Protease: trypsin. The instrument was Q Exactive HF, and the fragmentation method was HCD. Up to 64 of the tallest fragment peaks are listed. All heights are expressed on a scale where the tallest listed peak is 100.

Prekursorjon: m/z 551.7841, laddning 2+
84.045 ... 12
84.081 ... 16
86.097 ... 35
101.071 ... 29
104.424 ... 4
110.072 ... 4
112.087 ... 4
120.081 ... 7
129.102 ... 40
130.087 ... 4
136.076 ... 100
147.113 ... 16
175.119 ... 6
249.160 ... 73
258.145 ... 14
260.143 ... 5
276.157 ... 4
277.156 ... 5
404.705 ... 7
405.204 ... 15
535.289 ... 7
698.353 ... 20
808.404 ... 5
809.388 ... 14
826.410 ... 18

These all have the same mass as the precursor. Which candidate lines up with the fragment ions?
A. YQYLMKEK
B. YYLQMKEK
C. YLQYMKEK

Pick C, YLQYMKEK. Matches (b and y ions) = 3 for A, 3 for B and 6 for C.

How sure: firm, 99%
Matched peaks:
84.05: immonium E-18
84.08: immonium K-17
86.10: immonium L/I
101.07: immonium Q
129.10: y_1-18
130.09: y_1-17
136.08: immonium Y
147.11: y_1
249.16: a_2
258.15: y_2-18
260.14: int. MK
276.16: y_2
277.16: b_2
404.71: y_6-18^2+
405.20: b_6-18^2+
535.29: y_4
698.35: y_5
808.40: y_6-18
809.39: b_6-18
826.41: y_6